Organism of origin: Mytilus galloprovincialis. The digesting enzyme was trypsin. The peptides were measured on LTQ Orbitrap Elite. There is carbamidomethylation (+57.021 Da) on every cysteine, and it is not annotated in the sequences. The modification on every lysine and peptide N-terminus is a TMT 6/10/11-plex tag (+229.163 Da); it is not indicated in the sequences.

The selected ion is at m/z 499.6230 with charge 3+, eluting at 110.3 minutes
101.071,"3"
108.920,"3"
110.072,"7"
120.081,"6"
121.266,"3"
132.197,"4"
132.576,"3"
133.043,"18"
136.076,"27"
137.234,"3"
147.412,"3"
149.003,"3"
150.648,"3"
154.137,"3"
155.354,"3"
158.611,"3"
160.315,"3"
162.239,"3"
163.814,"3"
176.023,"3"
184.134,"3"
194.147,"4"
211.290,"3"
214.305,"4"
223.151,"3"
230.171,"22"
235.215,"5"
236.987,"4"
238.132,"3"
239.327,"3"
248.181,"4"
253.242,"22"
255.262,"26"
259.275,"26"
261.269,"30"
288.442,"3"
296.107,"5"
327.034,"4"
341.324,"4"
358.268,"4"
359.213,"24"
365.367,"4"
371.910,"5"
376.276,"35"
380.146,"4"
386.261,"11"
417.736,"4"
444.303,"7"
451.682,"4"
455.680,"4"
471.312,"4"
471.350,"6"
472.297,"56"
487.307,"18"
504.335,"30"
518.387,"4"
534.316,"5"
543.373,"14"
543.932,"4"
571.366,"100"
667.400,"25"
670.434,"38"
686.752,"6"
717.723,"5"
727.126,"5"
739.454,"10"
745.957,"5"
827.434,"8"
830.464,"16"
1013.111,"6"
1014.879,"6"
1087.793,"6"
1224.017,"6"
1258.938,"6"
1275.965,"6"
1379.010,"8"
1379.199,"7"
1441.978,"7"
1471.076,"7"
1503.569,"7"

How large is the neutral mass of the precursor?
Evaluating 3 × (m/z − 1.00728) gives 1495.847 Da.

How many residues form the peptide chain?
It has 8 residues.

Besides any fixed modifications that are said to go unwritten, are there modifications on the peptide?
None to report.

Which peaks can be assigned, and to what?
376.276 (y1 +K) | 504.335 (y2 +Q) | 667.400 (y3 +Y) | 827.434 (y4 +C) | 359.213 (b1 +E) | 472.297 (b2 +I) | 571.366 (b3 +V) | 670.434 (b4 +V) | 830.464 (b5 +C) | 358.268 (y1-H2O) | 487.307 (y2-NH3) | 444.303 (a2) | 543.373 (a3) | 101.071 (imm Q) | 133.043 (imm C(cam)) | 136.076 (imm Y) | 230.171 (whole tag)

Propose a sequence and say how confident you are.
EIVVCYQK, 99%

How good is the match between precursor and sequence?
Calculation gives m/z 499.6231, hence an error of -0.2 ppm.

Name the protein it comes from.
Annexin (MGAL_10B036315, A0A8B6HKX6), residues 25 to 32.